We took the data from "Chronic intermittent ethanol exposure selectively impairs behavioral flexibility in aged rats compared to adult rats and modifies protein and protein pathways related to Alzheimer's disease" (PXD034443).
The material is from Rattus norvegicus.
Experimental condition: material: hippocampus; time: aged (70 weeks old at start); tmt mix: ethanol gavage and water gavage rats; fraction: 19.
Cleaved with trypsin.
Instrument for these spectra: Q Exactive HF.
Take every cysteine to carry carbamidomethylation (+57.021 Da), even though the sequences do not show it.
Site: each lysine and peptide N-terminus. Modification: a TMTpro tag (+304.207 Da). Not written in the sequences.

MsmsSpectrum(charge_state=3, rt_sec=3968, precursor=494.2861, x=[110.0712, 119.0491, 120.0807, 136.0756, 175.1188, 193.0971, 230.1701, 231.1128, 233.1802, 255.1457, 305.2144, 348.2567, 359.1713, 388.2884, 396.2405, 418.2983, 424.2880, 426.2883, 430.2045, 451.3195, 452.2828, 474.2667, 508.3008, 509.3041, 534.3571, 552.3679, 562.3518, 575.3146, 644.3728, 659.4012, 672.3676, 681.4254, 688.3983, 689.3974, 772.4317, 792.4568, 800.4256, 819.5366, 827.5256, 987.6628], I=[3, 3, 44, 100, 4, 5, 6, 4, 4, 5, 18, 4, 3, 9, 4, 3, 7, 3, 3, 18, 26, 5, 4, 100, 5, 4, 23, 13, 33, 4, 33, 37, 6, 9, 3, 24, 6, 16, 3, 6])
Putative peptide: FGYQFT[-18.0106]K
Estimated confidence: 0.85
Modified residues: dehydration on T6; Monoisotopic mass: 1479.8371 Da; Precursor error: -0.4 ppm; Intensity explained: 76%; Measured neutral mass: 1479.836 Da; Residues the ladder does not order: none
Explained peaks:
| m/z | ion |
|---|---|
| 451.3195 | y1 |
| 534.3571 | y2 |
| 681.4254 | y3 |
| 452.2828 | b1 |
| 509.3041 | b2 |
| 672.3676 | b3 |
| 800.4256 | b4 |
| 792.4568 | y4-NH3 |
| 396.2405 | y4-H2O++ |
| 424.2880 | a1 |
| 644.3728 | a3 |
| 772.4317 | a4 |
| 231.1128 | int(FT[-18.0106]) |
| 359.1713 | int(QFT[-18.0106]) |
| 120.0807 | imm(F) |
| 136.0756 | imm(Y) |
| 305.2144 | tag ion |